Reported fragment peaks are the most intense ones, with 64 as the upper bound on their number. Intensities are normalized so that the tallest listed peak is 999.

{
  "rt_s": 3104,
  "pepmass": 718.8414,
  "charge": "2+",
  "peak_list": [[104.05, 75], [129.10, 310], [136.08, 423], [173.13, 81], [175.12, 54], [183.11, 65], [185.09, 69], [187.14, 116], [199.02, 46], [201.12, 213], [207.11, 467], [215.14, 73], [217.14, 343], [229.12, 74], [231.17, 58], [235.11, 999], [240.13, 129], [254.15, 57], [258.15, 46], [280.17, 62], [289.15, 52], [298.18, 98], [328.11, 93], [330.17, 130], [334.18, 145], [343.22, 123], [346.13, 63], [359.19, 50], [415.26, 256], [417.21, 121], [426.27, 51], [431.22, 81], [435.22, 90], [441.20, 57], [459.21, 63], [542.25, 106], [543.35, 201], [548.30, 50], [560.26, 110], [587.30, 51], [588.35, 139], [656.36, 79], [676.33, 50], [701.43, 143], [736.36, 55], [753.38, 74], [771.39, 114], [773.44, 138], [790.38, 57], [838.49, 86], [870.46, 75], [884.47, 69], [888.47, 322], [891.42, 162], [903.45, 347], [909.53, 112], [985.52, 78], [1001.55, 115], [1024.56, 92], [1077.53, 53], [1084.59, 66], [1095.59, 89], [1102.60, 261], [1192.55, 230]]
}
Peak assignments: y5 676.33, y6 +N 790.38, y7 +T 891.42, y9 +SV 1077.53, y10 +D 1192.55, y1-H2O 129.10, a2 217.14, immonium M 104.05
Putative peptide: MIDSVTNWDEVK [90%]
Formula: C62H97N15O22S; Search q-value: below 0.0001; Protein: Lipoprotein (FUT82_08650, A0A0B7GUR7); Location: 57-68; Order not fixed by the main ion series: M1-I2, S4-V5, W8-K12

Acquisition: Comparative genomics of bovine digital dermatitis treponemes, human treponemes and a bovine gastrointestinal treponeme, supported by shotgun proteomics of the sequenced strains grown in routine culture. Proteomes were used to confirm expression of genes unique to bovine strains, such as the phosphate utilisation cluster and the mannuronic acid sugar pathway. The sample: organism: Treponema phagedenis; material: cell pellet. Digestion of the proteins employed trypsin. Run on Q Exactive.